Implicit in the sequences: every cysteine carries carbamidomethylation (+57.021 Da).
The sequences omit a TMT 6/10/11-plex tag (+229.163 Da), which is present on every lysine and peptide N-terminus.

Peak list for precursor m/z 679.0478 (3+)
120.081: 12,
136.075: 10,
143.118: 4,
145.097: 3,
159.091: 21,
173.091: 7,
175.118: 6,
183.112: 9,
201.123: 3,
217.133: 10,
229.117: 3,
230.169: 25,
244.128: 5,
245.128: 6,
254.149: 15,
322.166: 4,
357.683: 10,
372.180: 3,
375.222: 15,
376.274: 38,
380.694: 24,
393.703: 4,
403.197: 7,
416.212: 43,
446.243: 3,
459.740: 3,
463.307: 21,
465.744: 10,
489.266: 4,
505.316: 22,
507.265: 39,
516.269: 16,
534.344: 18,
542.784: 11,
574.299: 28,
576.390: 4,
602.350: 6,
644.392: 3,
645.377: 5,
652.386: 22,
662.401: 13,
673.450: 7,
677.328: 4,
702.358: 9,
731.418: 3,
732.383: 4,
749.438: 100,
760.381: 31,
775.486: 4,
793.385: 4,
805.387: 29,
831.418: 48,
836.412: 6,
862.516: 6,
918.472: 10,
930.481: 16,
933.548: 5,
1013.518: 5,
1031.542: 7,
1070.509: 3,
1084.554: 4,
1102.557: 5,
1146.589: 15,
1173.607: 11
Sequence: DTQWAVTAALPFEK
Estimated probability: 99%
Modifications: only the fixed ones
Elemental formula: C89[13C]8H149N19[15N]2O26
Calculated monoisotopic mass: 2034.1192 Da
Intensity explained: 56%
Bonds covered: 12 of 13
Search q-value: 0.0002
Protein: Integrin subunit alpha D (ITGAD, A0A8V0Z045)
Residues: 904-917
Organism: Gallus gallus
Order not fixed by the main ion series: D1-T2
Matched peaks:
120.081: 12 <imm F>,
136.075: 10 <?>,
143.118: 4 <?>,
145.097: 3 <internal TA-CO>,
159.091: 21 <imm W>,
173.091: 7 <internal TA>,
175.118: 6 <?>,
183.112: 9 <internal VT-H2O>,
201.123: 3 <internal VT>,
217.133: 10 <internal PF-CO>,
229.117: 3 <?>,
230.169: 25 <cleaved tag>,
244.128: 5 <internal TAA>,
245.128: 6 <internal PF>,
254.149: 15 <?>,
322.166: 4 <?>,
357.683: 10 <?>,
372.180: 3 <?>,
375.222: 15 <y4++>,
376.274: 38 <y1+>,
380.694: 24 <?>,
393.703: 4 <?>,
403.197: 7 <?>,
416.212: 43 <?>,
446.243: 3 <b2+>,
459.740: 3 <?>,
463.307: 21 <?>,
465.744: 10 <?>,
489.266: 4 <?>,
505.316: 22 <y2+>,
507.265: 39 <?>,
516.269: 16 <?>,
534.344: 18 <?>,
542.784: 11 <?>,
574.299: 28 <b3+>,
576.390: 4 <?>,
602.350: 6 <?>,
644.392: 3 <?>,
645.377: 5 <?>,
652.386: 22 <y3+>,
662.401: 13 <?>,
673.450: 7 <?>,
677.328: 4 <?>,
702.358: 9 <?>,
731.418: 3 <y11++>,
732.383: 4 <a4+>,
749.438: 100 <y4+>,
760.381: 31 <b4+>,
775.486: 4 <?>,
793.385: 4 <?>,
805.387: 29 <?>,
831.418: 48 <b5+>,
836.412: 6 <?>,
862.516: 6 <y5+>,
918.472: 10 <?>,
930.481: 16 <b6+>,
933.548: 5 <y6+>,
1013.518: 5 <b7-H2O+>,
1031.542: 7 <b7+>,
1070.509: 3 <?>,
1084.554: 4 <b8-H2O+>,
1102.557: 5 <b8+>,
1146.589: 15 <?>,
1173.607: 11 <b9+>

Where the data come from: Sampled organism(s): Gallus gallus. Experimental condition: strain: specific-pathogen-free chicken; material: bursa of Fabricius; fraction: 5. The sample was digested using trypsin. Which instrument and fragmentation? Q Exactive Plus and HCD.